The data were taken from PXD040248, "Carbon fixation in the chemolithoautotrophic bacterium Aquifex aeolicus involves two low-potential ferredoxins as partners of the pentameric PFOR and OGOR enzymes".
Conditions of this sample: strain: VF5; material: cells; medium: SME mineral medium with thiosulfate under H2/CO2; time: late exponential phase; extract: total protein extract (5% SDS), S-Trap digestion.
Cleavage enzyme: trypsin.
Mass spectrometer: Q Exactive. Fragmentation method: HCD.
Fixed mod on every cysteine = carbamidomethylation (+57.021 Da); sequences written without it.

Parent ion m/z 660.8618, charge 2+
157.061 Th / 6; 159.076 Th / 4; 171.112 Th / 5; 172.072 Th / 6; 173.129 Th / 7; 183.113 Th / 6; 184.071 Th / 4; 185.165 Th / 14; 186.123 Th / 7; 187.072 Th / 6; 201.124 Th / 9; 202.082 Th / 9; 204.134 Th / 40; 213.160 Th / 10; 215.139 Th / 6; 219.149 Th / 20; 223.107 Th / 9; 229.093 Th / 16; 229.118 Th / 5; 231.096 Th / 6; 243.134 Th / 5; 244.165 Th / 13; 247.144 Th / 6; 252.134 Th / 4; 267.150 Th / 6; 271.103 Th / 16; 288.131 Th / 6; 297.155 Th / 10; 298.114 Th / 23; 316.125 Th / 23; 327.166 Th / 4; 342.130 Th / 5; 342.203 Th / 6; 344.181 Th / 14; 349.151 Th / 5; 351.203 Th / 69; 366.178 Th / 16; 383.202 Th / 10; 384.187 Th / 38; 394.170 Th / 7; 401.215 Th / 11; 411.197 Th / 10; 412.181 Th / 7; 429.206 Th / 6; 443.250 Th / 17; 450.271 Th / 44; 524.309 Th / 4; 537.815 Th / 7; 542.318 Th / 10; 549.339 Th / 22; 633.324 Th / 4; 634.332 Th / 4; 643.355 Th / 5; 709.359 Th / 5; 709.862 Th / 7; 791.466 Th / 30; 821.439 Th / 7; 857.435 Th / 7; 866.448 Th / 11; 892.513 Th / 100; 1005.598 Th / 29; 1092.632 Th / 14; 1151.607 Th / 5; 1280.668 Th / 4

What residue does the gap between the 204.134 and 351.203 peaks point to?
Gap 147.069: phenylalanine (F), residue mass 147.068.

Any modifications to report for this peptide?
No modification to report.

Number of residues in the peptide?
Residue count: 13.

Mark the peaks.
y2 (204.13); y3 (351.20); y4 (450.27); y5 (549.34); y7 (791.47); y8 (892.51); y9 (1005.60); y10 (1092.63); b3 (229.09); b4 (316.13); b5 (429.21); y2-H2O (186.12); y10-H2O++ (537.82); b4-H2O (298.11); b5-H2O (411.20); b5-NH3 (412.18); a4 (288.13); a5 (401.22); int(GN) (172.07); int(SL-CO) (173.13); int(SL-H2O) (183.11); int(NS-H2O) (184.07); int(LV-CO) (185.17); int(SL) (201.12); int(NS) (202.08); int(LV) (213.16); int(LT) (215.14); int(VF-CO) (219.15); int(TE) (231.10); int(EL) (243.13); int(VF) (247.14); int(ELV) (342.20); int(LTE) (344.18); int(TELV) (443.25)

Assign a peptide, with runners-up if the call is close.
GGNSLTELVVFGK
Match confidence: confident
Other candidates: none

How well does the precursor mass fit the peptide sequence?
By calculation the m/z is 660.8615, which means an error of +0.4 ppm.

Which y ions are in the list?
y2, y3, y4, y5, y7, y8, y9 and y10.

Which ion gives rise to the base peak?
The signal at m/z 892.513 corresponds to y8, namely the last 8 residues (TELVVFGK), charge 1+.